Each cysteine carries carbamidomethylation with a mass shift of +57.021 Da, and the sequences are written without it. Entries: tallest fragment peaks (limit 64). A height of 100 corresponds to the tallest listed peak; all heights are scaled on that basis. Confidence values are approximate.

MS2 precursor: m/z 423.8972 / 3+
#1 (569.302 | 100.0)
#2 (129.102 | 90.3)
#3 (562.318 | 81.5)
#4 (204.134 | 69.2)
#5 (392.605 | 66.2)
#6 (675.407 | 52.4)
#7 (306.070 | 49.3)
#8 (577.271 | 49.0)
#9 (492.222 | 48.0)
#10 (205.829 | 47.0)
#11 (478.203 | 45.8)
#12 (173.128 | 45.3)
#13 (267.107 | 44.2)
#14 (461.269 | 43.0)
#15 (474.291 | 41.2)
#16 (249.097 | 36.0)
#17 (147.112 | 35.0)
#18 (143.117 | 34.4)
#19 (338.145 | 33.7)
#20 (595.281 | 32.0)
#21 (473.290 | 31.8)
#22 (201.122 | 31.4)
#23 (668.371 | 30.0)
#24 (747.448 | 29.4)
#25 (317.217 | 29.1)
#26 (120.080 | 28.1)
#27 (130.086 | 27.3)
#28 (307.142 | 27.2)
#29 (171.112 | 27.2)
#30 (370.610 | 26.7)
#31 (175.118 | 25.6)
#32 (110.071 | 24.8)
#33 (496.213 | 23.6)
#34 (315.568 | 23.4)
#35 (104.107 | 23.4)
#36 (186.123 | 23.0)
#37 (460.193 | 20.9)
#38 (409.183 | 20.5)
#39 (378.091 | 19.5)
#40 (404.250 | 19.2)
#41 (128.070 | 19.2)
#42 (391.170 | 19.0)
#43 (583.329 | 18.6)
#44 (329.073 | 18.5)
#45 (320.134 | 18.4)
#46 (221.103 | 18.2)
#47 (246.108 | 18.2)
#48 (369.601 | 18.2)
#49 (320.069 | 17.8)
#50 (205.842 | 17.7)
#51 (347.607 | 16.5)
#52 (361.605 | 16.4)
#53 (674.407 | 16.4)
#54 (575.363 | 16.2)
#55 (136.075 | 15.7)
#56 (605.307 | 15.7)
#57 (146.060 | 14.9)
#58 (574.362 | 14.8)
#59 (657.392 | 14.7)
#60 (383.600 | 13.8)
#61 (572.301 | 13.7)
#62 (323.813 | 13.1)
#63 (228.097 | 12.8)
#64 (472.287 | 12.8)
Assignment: EHAASVLTGSLGK (near certain, 99%)
Calculated mass: 1268.6725 Da
Mass error: -2.1 ppm
Cleavages seen: 11 of 12
Protein match: F-box only protein 40 (Fbxo40, P62932)
Organism: Mus musculus
Matched peaks: 110.071 = immonium H | 129.102 = y1-H2O | 130.086 = y1-NH3 | 147.112 = y1 | 186.123 = y2-H2O | 204.134 = y2 | 228.097 = int(TGS-H2O) | 246.108 = int(TGS) | 249.097 = b2-H2O | 267.107 = b2 | 317.217 = y3 | 320.134 = b3-H2O | 338.145 = b3 | 391.170 = b4-H2O | 404.250 = y4 | 409.183 = b4 | 461.269 = y5 | 478.203 = b5-H2O | 496.213 = b5 | 562.318 = y6 | 577.271 = b6-H2O | 595.281 = b6 | 657.392 = y7-H2O | 675.407 = y7

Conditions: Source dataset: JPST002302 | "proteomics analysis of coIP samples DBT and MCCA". Taxonomy: Mus musculus. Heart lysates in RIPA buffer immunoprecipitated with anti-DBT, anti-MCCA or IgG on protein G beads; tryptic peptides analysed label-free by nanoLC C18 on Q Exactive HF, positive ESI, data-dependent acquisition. Sample conditions: genotype: wild type; treatment: anti-DBT antibody pull-down. Proteolytic enzyme: trypsin. Fragmented by HCD.